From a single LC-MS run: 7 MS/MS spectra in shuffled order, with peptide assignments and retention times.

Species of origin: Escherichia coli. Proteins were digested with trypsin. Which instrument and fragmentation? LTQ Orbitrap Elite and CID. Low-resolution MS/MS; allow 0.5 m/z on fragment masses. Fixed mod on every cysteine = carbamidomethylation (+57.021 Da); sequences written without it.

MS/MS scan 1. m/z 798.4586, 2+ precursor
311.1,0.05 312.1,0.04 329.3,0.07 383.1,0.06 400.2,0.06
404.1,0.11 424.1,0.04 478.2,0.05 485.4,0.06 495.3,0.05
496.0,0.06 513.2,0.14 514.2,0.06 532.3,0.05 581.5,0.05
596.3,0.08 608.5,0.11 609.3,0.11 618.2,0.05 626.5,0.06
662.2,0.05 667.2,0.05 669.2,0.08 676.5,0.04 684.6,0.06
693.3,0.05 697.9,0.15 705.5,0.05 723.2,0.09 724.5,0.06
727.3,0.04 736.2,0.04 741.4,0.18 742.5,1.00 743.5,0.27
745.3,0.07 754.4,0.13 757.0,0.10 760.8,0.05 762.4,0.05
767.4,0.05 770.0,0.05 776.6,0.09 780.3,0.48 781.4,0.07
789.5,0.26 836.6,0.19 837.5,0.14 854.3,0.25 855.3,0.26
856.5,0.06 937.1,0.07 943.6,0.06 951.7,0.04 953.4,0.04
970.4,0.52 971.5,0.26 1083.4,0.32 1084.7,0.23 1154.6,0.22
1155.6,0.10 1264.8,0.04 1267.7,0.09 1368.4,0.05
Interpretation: INTLALDIPLQAADK
Confidence in the match: 99%
Ions assigned: 311.1 [b3-H2O] | 404.1 [y4] | 424.1 [b4-H2O] | 495.3 [b5-H2O] | 513.2 [b5] | 532.3 [y5] | 608.5 [b6-H2O] | 609.3 [b6-NH3] | 626.5 [b6] | 723.2 [b7-H2O] | 741.4 [b7] | 742.5 [y7] | 743.5 [y7 isotope] | 789.5 [prec-H2O++] | 836.6 [b8-H2O] | 854.3 [b8] | 855.3 [y8] | 856.5 [y8 isotope] | 953.4 [y9-NH3] | 970.4 [y9] | 971.5 [y9 isotope] | 1083.4 [y10] | 1154.6 [y11] | 1155.6 [y11 isotope] | 1267.7 [y12]
RT: 122.6 min

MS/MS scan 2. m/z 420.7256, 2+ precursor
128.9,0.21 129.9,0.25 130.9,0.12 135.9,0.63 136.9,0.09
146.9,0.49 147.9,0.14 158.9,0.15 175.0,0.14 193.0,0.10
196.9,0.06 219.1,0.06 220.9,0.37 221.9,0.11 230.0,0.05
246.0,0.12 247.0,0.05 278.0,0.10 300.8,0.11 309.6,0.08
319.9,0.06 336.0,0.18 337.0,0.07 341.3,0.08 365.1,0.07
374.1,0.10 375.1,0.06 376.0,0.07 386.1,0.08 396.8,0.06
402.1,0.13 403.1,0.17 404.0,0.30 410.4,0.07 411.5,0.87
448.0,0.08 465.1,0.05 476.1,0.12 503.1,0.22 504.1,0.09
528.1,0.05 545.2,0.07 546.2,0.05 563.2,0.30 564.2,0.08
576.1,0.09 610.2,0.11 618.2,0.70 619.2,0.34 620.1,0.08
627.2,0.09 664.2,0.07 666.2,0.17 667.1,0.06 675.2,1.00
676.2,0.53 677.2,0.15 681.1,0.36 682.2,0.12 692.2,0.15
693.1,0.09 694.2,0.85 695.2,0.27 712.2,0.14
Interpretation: GRVYSMK
Confidence in the match: 98%
Ions assigned: 128.9 [y1-H2O] | 129.9 [y1-NH3] | 135.9 [imm. Y] | 146.9 [y1] | 196.9 [b2-NH3] | 278.0 [y2] | 365.1 [y3] | 411.5 [prec-H2O++] | 476.1 [b4] | 528.1 [y4] | 545.2 [b5-H2O] | 563.2 [b5] | 564.2 [b5 isotope] | 610.2 [y5-NH3] | 627.2 [y5] | 694.2 [b6] | 695.2 [b6 isotope]
RT: 15.9 min

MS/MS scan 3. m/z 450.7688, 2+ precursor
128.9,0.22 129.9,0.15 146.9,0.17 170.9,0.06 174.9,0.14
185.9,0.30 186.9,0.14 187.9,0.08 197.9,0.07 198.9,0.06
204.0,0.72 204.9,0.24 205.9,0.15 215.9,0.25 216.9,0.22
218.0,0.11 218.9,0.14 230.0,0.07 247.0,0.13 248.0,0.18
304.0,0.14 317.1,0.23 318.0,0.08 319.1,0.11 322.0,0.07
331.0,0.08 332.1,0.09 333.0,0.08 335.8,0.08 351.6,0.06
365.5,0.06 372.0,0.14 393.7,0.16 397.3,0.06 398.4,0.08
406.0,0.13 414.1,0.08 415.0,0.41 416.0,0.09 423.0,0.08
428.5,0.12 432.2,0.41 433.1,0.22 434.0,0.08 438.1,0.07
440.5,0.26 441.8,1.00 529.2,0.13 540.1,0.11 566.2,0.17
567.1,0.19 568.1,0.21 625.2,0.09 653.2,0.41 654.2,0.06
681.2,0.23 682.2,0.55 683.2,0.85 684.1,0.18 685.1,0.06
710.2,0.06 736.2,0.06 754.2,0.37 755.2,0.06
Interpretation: NTRPALTK
Confidence in the match: 99%
Ions assigned: 146.9 [y1] | 197.9 [b2-H2O] | 215.9 [b2] | 230.0 [y2-H2O] | 248.0 [y2] | 372.0 [b3] | 393.7 [y7++] | 414.1 [y4-H2O] | 432.2 [y4] | 441.8 [prec-H2O++] | 529.2 [y5] | 540.1 [b5] | 653.2 [b6] | 654.2 [b6 isotope] | 754.2 [b7] | 755.2 [b7 isotope]
RT: 10.6 min

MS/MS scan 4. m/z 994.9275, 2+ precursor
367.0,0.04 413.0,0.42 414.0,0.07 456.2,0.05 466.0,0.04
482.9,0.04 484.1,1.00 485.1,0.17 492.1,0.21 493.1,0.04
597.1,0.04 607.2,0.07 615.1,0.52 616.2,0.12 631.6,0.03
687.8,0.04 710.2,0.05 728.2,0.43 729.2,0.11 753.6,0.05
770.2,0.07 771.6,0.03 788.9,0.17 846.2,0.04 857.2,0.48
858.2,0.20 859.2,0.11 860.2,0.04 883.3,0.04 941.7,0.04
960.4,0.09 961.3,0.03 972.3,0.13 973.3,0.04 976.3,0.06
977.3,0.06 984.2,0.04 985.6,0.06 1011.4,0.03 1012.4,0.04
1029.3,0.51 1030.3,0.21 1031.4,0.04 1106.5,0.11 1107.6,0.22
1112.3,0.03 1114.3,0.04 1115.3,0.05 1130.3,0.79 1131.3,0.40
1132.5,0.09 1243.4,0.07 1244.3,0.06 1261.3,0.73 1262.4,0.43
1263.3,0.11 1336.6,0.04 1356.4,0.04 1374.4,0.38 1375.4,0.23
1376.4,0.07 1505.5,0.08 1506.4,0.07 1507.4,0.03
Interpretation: (pyro)-QSVDAMLMTGDSYDCGKK
Confidence in the match: 99%
Ions assigned: 413.0 [b4] | 414.0 [b4 isotope] | 456.2 [a5] | 466.0 [b5-H2O] | 484.1 [b5] | 485.1 [b5 isotope] | 492.1 [y4] | 493.1 [y4 isotope] | 597.1 [b6-H2O] | 607.2 [y5] | 615.1 [b6] | 616.2 [b6 isotope] | 687.8 [y12++] | 710.2 [b7-H2O] | 728.2 [b7] | 729.2 [b7 isotope] | 770.2 [y6] | 788.9 [y14++] | 846.2 [y15++] | 857.2 [y7] | 858.2 [y7 isotope] | 859.2 [b8] | 860.2 [b8 isotope] | 960.4 [b9] | 961.3 [b9 isotope] | 972.3 [y8] | 973.3 [y8 isotope] | 1011.4 [y9-H2O] | 1012.4 [y9-NH3] | 1029.3 [y9] | 1030.3 [y9 isotope] | 1112.3 [y10-H2O] | 1114.3 [b11-H2O] | 1115.3 [b11-NH3] | 1130.3 [y10] | 1131.3 [y10 isotope] | 1243.4 [y11-H2O] | 1261.3 [y11] | 1262.4 [y11 isotope] | 1356.4 [y12-H2O] | 1374.4 [y12] | 1375.4 [y12 isotope] | 1505.5 [y13] | 1506.4 [y13 isotope]
RT: 106.4 min

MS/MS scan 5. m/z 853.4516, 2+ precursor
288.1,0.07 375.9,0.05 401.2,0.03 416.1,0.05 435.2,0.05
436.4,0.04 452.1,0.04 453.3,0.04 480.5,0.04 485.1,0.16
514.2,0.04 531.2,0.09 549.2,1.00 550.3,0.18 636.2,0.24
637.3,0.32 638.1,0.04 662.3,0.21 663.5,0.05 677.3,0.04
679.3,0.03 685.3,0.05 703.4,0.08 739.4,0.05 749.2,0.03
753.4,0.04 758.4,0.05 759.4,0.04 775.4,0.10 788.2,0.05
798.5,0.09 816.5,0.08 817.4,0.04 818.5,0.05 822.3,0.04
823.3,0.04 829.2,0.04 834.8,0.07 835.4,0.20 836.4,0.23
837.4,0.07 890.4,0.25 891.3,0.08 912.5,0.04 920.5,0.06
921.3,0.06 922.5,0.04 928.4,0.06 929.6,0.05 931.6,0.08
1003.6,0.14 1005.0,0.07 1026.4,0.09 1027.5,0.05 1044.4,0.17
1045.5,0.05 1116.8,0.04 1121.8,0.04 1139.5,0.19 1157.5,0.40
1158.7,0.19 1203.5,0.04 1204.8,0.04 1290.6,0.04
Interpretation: TGAWSSLLDIIPSM(ox)AK
Confidence in the match: 99%
Ions assigned: 416.1 [b4] | 435.2 [y4-NH3] | 452.1 [y4] | 485.1 [b5-H2O] | 531.2 [y5-H2O] | 549.2 [y5] | 550.3 [y5 isotope] | 637.3 [y12-H2O++] | 662.3 [y6] | 685.3 [b7-H2O] | 703.4 [b7] | 758.4 [y7-NH3] | 775.4 [y7] | 798.5 [b8-H2O] | 816.5 [b8] | 817.4 [b8 isotope] | 890.4 [y8] | 891.3 [y8 isotope] | 931.6 [b9] | 1003.6 [y9] | 1026.4 [b10-H2O] | 1027.5 [b10-H2O isotope] | 1044.4 [b10] | 1045.5 [b10 isotope] | 1116.8 [y10] | 1139.5 [b11-H2O] | 1157.5 [b11] | 1203.5 [y11] | 1290.6 [y12]
RT: 142.0 min

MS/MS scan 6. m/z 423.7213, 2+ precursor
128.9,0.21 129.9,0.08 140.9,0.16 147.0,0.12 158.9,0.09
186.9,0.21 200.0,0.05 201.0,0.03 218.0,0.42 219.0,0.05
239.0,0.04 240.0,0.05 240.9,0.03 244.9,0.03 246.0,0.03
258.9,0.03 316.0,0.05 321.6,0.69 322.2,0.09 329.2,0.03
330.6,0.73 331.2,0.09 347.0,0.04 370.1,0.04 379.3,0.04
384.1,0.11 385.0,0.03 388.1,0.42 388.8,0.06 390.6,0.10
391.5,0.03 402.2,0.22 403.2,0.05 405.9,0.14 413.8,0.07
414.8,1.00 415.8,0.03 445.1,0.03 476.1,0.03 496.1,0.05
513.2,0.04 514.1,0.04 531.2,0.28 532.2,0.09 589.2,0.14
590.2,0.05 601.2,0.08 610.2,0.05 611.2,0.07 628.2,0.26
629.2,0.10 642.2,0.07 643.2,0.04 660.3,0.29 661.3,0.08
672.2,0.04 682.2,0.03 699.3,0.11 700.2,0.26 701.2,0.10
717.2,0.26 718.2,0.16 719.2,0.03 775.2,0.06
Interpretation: ADEERVK
Confidence in the match: 99%
Ions assigned: 128.9 [y1-H2O] | 147.0 [y1] | 158.9 [a2] | 186.9 [b2] | 246.0 [y2] | 316.0 [b3] | 321.6 [y5-H2O++] | 330.6 [y5++] | 384.1 [y3-H2O] | 385.0 [y3-H2O isotope] | 388.1 [y6++] | 402.2 [y3] | 403.2 [y3 isotope] | 414.8 [prec-H2O++] | 445.1 [b4] | 513.2 [y4-H2O] | 531.2 [y4] | 532.2 [y4 isotope] | 601.2 [b5] | 642.2 [y5-H2O] | 660.3 [y5] | 661.3 [y5 isotope] | 672.2 [a6] | 682.2 [b6-H2O] | 700.2 [b6] | 701.2 [b6 isotope] | 775.2 [y6]
RT: 7.4 min

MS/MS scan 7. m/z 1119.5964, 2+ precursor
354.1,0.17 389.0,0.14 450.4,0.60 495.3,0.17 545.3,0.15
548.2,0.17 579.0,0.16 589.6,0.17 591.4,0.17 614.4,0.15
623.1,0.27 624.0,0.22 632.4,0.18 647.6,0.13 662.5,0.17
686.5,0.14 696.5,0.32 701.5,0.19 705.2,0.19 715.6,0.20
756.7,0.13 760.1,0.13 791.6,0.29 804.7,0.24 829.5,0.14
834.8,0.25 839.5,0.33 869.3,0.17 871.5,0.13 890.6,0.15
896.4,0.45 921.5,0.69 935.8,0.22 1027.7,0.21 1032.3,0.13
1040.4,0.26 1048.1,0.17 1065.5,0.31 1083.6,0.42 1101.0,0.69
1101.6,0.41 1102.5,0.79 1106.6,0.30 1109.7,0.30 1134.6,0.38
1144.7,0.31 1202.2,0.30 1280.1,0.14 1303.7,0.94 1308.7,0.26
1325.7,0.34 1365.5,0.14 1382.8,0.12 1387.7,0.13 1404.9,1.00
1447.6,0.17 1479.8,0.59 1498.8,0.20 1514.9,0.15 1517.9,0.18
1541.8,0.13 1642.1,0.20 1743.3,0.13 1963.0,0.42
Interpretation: (pyro)-QPIGVTAAITPWNFPAAMITR
Confidence in the match: 99%
Ions assigned: 450.4 [a5] | 591.4 [y5] | 632.4 [b7-H2O] | 662.5 [y6] | 834.8 [b9] | 935.8 [b10] | 1303.7 [y11] | 1387.7 [y12-NH3] | 1404.9 [y12] | 1479.8 [b14] | 1517.9 [y13] | 1963.0 [b19]
RT: 153.0 min